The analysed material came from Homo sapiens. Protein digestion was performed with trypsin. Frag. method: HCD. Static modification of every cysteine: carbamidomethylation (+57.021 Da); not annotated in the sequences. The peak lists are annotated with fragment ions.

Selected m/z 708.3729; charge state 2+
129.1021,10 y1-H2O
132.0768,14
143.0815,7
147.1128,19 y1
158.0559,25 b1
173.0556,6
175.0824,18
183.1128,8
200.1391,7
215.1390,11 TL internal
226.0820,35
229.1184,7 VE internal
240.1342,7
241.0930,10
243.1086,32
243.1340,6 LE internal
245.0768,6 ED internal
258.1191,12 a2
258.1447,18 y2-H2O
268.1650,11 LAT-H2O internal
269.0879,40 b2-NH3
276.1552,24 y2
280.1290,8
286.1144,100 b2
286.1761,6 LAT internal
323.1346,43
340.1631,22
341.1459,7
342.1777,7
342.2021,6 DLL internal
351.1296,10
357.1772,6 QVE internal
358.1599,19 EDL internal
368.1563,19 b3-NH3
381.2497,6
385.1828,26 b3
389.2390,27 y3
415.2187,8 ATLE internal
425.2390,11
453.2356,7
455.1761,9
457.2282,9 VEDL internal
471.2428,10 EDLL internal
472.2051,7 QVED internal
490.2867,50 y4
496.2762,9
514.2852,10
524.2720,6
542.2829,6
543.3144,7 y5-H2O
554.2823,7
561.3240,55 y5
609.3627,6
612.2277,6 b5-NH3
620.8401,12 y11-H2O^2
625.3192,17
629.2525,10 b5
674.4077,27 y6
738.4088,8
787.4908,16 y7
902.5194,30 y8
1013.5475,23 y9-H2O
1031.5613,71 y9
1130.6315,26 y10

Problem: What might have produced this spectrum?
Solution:
#1 [+43.0058]-NQVEDLLATLEK, probability 0.99

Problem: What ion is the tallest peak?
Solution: The signal at m/z 286.1144 is annotated b2: the first 2 residues (NQ), charge 1+.

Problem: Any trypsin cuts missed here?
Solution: No.

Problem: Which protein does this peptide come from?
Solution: Nicastrin (NCSTN, Q92542), residues 392 to 403.

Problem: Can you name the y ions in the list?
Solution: y1, y2, y3, y4, y5, y6, y7, y8, y9 and y10.